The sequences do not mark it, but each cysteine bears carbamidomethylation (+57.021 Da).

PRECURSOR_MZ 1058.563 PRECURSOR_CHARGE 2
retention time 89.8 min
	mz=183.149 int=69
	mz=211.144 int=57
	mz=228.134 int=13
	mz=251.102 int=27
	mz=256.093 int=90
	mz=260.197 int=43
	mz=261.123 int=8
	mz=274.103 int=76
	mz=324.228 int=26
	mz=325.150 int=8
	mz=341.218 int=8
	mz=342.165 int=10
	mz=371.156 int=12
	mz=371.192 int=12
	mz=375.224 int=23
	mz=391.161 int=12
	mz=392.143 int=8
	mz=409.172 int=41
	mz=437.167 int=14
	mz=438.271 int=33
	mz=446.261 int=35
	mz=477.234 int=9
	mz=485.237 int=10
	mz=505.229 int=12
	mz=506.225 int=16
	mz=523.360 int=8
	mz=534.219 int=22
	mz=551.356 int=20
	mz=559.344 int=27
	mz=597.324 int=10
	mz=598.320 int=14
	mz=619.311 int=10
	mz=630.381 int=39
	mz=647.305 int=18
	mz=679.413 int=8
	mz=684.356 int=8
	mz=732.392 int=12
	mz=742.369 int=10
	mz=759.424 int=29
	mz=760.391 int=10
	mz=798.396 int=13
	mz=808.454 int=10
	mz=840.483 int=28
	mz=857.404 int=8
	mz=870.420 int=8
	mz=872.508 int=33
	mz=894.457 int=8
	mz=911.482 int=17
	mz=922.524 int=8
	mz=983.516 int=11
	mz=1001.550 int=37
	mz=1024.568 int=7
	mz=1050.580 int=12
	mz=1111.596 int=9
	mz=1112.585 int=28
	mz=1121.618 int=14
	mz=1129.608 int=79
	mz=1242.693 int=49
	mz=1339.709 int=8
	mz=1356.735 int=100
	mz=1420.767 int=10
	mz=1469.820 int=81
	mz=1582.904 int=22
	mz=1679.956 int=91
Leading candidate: GTDYPILNIQELEALADLK, 99%
Modifications: none | Theoretical neutral mass: 2115.1100 Da | Intensity explained: 83% | Taxon: Entamoeba histolytica | Precursor neutral mass: 2115.111 Da | Order not shown by the fragments: G1-D3, L18-K19
Assigned peaks:
	mz=183.149 int=69 internal-PI-CO
	mz=211.144 int=57 internal-PI
	mz=228.134 int=13 internal-LN
	mz=251.102 int=27 n/a
	mz=256.093 int=90 b3-H2O
	mz=260.197 int=43 y2
	mz=261.123 int=8 internal-YP
	mz=274.103 int=76 b3
	mz=324.228 int=26 internal-PIL
	mz=325.150 int=8 n/a
	mz=341.218 int=8 internal-ILN
	mz=342.165 int=10 n/a
	mz=371.156 int=12 n/a
	mz=371.192 int=12 internal-IQE
	mz=375.224 int=23 y3
	mz=391.161 int=12 n/a
	mz=392.143 int=8 n/a
	mz=409.172 int=41 a4
	mz=437.167 int=14 b4
	mz=438.271 int=33 internal-PILN
	mz=446.261 int=35 y4
	mz=477.234 int=9 n/a
	mz=485.237 int=10 internal-NIQE
	mz=505.229 int=12 n/a
	mz=506.225 int=16 a5
	mz=523.360 int=8 n/a
	mz=534.219 int=22 b5
	mz=551.356 int=20 internal-PILNI
	mz=559.344 int=27 y5
	mz=597.324 int=10 n/a
	mz=598.320 int=14 n/a
	mz=619.311 int=10 a6
	mz=630.381 int=39 y6
	mz=647.305 int=18 b6
	mz=679.413 int=8 internal-PILNIQ
	mz=684.356 int=8 n/a
	mz=732.392 int=12 a7
	mz=742.369 int=10 n/a
	mz=759.424 int=29 y7
	mz=760.391 int=10 b7
	mz=798.396 int=13 n/a
	mz=808.454 int=10 n/a
	mz=840.483 int=28 y15^2+
	mz=857.404 int=8 b8-NH3
	mz=870.420 int=8 n/a
	mz=872.508 int=33 y8
	mz=894.457 int=8 n/a
	mz=911.482 int=17 n/a
	mz=922.524 int=8 n/a
	mz=983.516 int=11 n/a
	mz=1001.550 int=37 y9
	mz=1024.568 int=7 n/a
	mz=1050.580 int=12 n/a
	mz=1111.596 int=9 y10-H2O
	mz=1112.585 int=28 y10-NH3
	mz=1121.618 int=14 n/a
	mz=1129.608 int=79 y10
	mz=1242.693 int=49 y11
	mz=1339.709 int=8 n/a
	mz=1356.735 int=100 y12
	mz=1420.767 int=10 n/a
	mz=1469.820 int=81 y13
	mz=1582.904 int=22 y14
	mz=1679.956 int=91 y15

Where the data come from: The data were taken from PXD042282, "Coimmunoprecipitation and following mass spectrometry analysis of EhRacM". The sample was taken from Entamoeba histolytica HM-1:IMSS. Experimental condition: strain: HM-1:IMSS; material: trophozoites; genotype: empty vector (pEhEx-HA mock); treatment: DSP crosslinking; medium: BIS medium; extract: anti-HA co-immunoprecipitation eluate. Protein digestion was performed with trypsin. Instrument of acquisition: Orbitrap Fusion Lumos.